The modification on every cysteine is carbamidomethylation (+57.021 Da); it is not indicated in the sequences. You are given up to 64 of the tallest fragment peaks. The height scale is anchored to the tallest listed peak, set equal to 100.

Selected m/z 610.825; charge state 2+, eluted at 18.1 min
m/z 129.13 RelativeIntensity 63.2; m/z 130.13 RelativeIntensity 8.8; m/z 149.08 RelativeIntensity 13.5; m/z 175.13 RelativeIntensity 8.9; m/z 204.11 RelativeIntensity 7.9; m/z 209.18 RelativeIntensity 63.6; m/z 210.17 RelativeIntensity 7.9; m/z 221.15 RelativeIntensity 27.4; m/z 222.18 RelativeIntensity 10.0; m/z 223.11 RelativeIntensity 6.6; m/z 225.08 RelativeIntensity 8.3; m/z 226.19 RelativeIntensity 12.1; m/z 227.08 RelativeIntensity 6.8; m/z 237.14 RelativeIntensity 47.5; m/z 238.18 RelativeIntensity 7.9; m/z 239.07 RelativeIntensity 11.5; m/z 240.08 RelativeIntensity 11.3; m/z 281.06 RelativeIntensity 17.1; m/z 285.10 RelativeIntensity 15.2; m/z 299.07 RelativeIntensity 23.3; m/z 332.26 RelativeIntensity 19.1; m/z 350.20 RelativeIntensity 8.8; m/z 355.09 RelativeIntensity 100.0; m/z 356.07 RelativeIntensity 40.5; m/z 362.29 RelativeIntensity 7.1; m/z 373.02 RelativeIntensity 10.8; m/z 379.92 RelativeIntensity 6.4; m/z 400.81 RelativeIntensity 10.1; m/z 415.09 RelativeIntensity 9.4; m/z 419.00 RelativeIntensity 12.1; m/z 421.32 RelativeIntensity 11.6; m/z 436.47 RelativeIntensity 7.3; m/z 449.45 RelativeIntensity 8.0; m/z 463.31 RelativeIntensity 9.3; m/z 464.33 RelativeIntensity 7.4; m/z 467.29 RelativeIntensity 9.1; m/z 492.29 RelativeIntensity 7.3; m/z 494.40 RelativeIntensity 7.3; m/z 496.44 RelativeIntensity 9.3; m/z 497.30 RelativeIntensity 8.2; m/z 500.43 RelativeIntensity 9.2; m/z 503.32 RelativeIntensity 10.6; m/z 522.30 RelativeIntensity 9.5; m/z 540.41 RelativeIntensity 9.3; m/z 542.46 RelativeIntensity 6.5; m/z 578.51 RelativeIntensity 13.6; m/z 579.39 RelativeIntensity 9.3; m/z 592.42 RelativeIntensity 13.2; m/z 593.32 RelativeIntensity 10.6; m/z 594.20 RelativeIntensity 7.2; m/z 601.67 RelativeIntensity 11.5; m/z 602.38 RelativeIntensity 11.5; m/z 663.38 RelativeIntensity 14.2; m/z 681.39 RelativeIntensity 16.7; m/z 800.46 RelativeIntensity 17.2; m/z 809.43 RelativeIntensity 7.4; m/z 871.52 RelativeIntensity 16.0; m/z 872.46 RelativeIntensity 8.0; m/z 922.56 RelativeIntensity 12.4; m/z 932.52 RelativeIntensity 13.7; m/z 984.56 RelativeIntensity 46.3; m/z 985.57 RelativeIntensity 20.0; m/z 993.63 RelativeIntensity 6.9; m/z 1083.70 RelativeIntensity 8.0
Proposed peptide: HVIAHAETGTGK (99%)
Mods: none; Molecular formula: C52H85N17O17; Theoretical neutral mass: 1219.6309 Da; Matched intensity: 42%; Bonds covered: 9 of 11; Measured neutral mass: 1219.635 Da; Order not shown by the fragments: G9-T10, G11-K12
Annotated peaks:
209.18: a2
129.13: y1-H2O
237.14: b2
984.56: y10
985.57: y10 isotope
332.26: b3-H2O
800.46: y8
871.52: y9
663.38: y7
592.42: y6
421.32: b4
400.81: y8++
463.31: y5
540.41: b5-H2O
350.20: b3
1083.70: y11
872.46: y9 isotope
204.11: y2
436.47: y9++
362.29: y4
542.46: y11++
379.92: b7++

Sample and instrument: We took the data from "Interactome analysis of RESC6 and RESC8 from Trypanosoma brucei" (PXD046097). Organism of origin: Trypanosoma brucei. Sample conditions: strain: procyclic form 29-13; material: mitochondrial extract; extract: streptavidin pulldown of biotinylated proteins; genotype: RESC8-TurboID, RESC14 RNAi. The peptides come from proteins digested with trypsin. Recorded with HCD fragmentation (instrument: Orbitrap Fusion Lumos). Fragments were measured at unit resolution, so match them within 0.5 m/z.